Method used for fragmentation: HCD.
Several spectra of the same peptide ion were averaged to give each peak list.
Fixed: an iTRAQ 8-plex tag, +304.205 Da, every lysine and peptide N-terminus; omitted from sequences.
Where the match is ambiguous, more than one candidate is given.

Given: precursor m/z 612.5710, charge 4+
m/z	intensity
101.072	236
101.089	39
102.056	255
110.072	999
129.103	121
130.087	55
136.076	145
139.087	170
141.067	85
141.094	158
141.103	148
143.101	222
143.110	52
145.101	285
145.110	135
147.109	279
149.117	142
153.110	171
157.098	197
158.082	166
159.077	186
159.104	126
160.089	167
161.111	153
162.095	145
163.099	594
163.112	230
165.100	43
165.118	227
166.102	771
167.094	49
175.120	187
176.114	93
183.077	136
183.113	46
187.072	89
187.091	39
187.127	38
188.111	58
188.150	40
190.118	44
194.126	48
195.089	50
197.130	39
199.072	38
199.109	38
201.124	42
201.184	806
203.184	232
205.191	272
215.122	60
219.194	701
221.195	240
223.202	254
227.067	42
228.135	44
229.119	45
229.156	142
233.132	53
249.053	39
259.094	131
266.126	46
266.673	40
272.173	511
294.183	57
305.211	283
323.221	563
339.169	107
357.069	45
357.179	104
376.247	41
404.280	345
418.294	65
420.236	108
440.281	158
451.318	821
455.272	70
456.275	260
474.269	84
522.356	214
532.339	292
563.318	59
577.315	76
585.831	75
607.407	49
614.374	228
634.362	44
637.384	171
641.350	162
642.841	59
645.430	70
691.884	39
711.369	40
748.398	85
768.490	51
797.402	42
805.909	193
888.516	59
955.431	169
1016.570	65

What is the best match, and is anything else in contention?
#1 VQIQDAGHQVDDAEDAK - 0.99

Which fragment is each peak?
y1: 451.318
y2: 522.356
y3: 637.384
b1: 404.280
b2: 532.339
b3: 645.430
b5: 888.516
b7: 1016.570
b8^2: 577.315
b9^2: 641.350
b11^2: 748.398
b12^2: 805.909
b12-17^2: 797.402
internal-AGH: 266.126
internal-IQD: 357.179
imm Q: 101.072
imm E: 102.056
imm H: 110.072
tag ion: 305.211

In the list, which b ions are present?
b1, b2, b3, b5, b7, b8, b9, b11 and b12.

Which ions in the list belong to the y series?
y1, y2 and y3.

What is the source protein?
Transcriptional regulatory protein PhoP (phoP, P23836), residues 18 to 34.

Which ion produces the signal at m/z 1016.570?
m/z 1016.570 is identified as b7, representing the first 7 residues (VQIQDAG), charge 1+.